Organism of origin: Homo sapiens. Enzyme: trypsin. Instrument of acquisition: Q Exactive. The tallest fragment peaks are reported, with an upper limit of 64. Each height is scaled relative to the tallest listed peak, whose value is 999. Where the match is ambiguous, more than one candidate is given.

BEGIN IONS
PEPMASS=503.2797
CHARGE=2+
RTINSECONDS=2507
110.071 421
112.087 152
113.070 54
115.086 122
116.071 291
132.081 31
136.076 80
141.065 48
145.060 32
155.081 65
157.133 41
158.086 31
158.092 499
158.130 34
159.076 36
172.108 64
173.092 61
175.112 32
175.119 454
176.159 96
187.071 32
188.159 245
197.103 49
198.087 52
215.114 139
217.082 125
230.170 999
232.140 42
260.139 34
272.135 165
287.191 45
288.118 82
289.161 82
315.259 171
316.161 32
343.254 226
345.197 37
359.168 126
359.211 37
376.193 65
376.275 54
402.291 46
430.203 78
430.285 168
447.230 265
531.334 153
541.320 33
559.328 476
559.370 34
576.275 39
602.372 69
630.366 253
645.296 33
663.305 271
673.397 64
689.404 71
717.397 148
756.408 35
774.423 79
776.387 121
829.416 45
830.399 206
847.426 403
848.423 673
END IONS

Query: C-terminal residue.
R, arginine.

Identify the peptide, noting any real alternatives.
(tmt)-LSEASGGR, probability 0.99

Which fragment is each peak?
mz,ion
112.09,imm. R-NH3
141.07,AS-H2O internal
145.06,SG internal
158.09,y1-NH3
159.08,AS internal
175.12,y1
215.11,y2-NH3
217.08,SE internal
230.17,whole tag
232.14,y2
272.14,y3-NH3
288.12,SEA internal
289.16,y3
315.26,a1
343.25,b1
359.17,y4-NH3
376.19,y4
402.29,a2
430.20,y5-NH3
430.29,b2
447.23,y5
531.33,a3
541.32,b3-H2O
559.33,b3
576.28,y6
602.37,a4
630.37,b4
645.30,y7-H2O
663.31,y7
689.40,a5
717.40,b5
756.41,b6-H2O
774.42,b6

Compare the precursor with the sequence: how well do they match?
The calculated m/z is 503.2800, so the error is -0.5 ppm.

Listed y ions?
y1, y2, y3, y4, y5, y6 and y7.

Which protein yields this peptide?
Zinc finger CCCH domain-containing protein 15 (ZC3H15, Q8WU90), residues 367 to 374.

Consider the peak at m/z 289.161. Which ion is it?
Ion: y3. m/z: 289.161. Corresponds to the last 3 residues (GGR), charge 1+.